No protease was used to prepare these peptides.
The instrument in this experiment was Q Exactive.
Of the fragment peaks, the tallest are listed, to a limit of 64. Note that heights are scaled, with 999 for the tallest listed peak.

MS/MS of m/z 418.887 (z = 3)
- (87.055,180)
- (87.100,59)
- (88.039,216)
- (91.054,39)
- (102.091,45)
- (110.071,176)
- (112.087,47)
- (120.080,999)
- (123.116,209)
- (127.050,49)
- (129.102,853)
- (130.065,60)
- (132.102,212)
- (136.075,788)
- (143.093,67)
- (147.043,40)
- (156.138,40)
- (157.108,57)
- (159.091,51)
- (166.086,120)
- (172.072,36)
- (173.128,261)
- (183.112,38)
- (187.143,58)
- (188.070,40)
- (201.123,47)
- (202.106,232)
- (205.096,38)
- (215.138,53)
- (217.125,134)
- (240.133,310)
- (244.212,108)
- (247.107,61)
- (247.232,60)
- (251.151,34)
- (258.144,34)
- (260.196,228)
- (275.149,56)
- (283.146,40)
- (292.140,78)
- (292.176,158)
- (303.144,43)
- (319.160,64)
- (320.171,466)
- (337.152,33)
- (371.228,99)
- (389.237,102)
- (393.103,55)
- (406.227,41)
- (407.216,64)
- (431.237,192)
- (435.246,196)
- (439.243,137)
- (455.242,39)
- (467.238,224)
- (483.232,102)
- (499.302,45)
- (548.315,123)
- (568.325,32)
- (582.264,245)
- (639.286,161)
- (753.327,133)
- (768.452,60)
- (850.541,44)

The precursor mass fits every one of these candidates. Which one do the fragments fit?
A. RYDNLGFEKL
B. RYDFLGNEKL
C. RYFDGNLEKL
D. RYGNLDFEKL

C

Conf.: near certain, 99%
Fragment ions: 132.102 y1 +L, 260.196 y2 +K, 389.237 y3 +E, 320.171 b2 +RY, 467.238 b3 +F, 582.264 b4 +D, 639.286 b5 +G, 753.327 b6 +N, 371.228 y3-H2O, 303.144 b2-NH3, 292.176 a2, 439.243 a3, 172.072 internal GN, 240.133 internal EK-H2O, 258.144 internal EK, 87.055 Imm-N, 88.039 Imm-D, 112.087 Imm-R-NH3, 120.080 Imm-F, 136.075 Imm-Y